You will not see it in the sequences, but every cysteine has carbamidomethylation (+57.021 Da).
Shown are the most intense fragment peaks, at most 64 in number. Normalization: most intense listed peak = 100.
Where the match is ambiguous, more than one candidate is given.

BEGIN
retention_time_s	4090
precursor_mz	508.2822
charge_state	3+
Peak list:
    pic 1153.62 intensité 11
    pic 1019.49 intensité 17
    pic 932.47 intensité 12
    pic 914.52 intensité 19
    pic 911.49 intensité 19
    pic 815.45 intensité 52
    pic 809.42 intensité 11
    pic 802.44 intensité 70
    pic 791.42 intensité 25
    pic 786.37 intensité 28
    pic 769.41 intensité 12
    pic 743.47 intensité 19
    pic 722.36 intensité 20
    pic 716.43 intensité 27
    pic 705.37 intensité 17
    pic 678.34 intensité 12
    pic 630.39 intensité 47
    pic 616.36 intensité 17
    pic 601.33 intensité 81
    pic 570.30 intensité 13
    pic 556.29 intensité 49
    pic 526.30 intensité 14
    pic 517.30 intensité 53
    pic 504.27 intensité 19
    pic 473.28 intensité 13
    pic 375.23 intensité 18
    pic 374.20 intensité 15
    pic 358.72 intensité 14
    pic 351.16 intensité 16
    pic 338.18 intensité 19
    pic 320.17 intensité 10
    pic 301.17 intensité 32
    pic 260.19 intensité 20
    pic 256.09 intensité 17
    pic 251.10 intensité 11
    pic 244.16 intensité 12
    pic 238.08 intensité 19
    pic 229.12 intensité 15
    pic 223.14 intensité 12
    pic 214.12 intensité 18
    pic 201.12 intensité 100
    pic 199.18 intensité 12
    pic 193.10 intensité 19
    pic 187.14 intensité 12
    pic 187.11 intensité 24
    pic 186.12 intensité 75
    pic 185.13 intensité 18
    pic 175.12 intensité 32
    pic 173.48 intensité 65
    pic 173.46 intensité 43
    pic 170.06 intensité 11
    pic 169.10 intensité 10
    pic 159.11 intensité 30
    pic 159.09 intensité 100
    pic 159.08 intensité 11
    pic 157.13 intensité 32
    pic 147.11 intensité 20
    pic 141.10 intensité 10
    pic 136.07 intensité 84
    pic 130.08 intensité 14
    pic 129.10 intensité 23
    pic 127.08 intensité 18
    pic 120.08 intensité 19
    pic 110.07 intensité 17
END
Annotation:
  175.12 y1 +R
  375.23 y3 +SL
  504.27 y4 +E
  601.33 y5 +P
  301.17 y5^2
  815.45 y7 +TI
  914.52 y8 +V
  526.30 y9^2 +H
  705.37 y12^2 +AWT
  185.13 b2 +IA
  809.42 b7
  157.13 a2
  320.17 internal THV-18
  338.18 internal THV
  110.07 imm. H
  159.09 imm. W
Possible peptides:
1. IAWTHVTIPESLR (confidence 0.99)
Monoisotopic mass: 1521.8304 Da
Precursor error: -3.7 ppm
Cleavages seen: 10 of 12
Observed mass: 1521.825 Da
Residues the ladder does not order: W3-T4, S11-L12

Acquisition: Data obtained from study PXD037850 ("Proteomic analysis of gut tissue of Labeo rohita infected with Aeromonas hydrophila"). This sample is of Labeo rohita origin. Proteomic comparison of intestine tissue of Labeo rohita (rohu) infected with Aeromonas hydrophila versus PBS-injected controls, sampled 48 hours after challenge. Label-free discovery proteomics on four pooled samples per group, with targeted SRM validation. Recorded for this sample: material: intestine tissue; treatment: vehicle (PBS injection); time: 48 hours post infection. Proteolysis was carried out with trypsin. Fragmentation: HCD; instrument: Orbitrap Fusion.